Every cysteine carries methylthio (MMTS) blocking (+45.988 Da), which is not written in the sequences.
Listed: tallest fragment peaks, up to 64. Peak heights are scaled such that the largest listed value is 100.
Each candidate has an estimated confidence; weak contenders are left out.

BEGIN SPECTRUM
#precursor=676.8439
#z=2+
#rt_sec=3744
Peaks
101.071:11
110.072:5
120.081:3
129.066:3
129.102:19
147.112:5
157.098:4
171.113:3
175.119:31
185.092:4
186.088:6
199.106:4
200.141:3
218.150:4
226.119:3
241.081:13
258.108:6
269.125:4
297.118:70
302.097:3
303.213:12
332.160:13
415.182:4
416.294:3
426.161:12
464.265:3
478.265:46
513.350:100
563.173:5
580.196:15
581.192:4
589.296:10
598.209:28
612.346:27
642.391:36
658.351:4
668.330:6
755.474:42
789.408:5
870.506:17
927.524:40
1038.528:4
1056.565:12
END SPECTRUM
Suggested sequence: (-17.03)-QGQEGDIEPLKR
Reliability: 0.99
Mods: cyclisation to pyroglutamate on the N-terminus; Monoisotopic mass: 1351.6732 Da; Share of listed intensity explained: 71%; Backbone bonds with an ion: 9 of 11; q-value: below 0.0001; Protein: Ubiquitin carboxyl-terminal hydrolase 2 (UBP2, Q01476); Observed mass: 1351.673 Da; Stretches of unproven order: Q1-Q3
Peak labels: immonium Q (101.071), y1 (175.119), internal GQ (186.088), internal QE (258.108), a3 (269.125), b3 (297.118), internal EGD (302.097), y2 (303.213), internal EGDI (415.182), y3 (416.294), b4 (426.161), y8^2 (464.265), y4 (513.350), b6-H2O (580.196), b6 (598.209), y5 (642.391), precursor-NH3^2 (668.330), y6 (755.474), y7 (870.506), y8 (927.524), y9 (1056.565)

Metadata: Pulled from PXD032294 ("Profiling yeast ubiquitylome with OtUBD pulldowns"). Sample: Saccharomyces cerevisiae. Sample details: material: whole cell lysate, affinity pulldown eluate; medium: YPD; time: mid-exponential phase. Digestion of the proteins employed trypsin. Note that the instrument was Q Exactive.